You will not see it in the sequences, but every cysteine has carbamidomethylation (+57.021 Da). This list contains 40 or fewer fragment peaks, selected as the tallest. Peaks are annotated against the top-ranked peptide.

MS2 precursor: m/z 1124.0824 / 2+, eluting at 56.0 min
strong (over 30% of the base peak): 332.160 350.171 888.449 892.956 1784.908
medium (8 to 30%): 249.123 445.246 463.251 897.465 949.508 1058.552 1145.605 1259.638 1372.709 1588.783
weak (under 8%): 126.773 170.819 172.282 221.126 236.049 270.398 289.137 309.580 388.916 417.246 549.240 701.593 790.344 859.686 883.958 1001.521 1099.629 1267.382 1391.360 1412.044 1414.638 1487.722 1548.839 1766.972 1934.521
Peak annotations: y8 888.449; y9 +I 1001.521; y10 +G 1058.552; y12 +NS 1259.638; y13 +I 1372.709; y14 +D 1487.722; y15 +T 1588.783; y17 +PV 1784.908; y17^2 892.956; y18^2 +I 949.508; b2 +TF 249.123; b3 +T 350.171; b4 +I 463.251; y17-18^2 883.958; b3-18 332.160; b4-18 445.246; a2 221.126
Top candidate: TFTIPVTDINSGIPGIDEVMK
Conf.: confident, 99%
Formula: C100H163N23O33S; Precursor error: -0.1 ppm; Matched intensity: 79%; Bonds covered: 10 of 20; Neutral mass: 2246.150 Da

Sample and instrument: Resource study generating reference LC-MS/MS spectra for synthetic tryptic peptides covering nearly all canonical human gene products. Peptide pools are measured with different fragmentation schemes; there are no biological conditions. Sample details: run type: standard. Precursor fragmentation: HCD. Source: synthetic peptides.